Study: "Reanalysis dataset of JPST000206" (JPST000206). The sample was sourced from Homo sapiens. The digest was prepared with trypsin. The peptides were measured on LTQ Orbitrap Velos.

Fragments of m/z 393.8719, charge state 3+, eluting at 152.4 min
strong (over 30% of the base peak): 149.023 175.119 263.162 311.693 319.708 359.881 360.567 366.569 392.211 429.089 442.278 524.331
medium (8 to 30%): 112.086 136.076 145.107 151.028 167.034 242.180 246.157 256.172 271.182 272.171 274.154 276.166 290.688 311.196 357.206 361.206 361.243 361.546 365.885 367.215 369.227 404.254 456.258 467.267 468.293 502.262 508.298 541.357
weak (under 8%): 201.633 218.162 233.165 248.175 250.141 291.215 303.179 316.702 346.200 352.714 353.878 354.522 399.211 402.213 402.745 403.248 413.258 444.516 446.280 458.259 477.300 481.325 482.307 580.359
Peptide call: (itraq4)-ILGNPAS(ph)AGR 60%; (itraq4)-DTLRT(ph)PPR 10%
Observed mass: 1178.594 Da
Assignments under the best match: y_1 at 175.12, b_4-18 at 524.33, p-98(3+) 13C at 361.55, p-98(3+) at 361.21, imm(R-17) at 112.09, cleaved tag at 145.11, y_3 at 303.18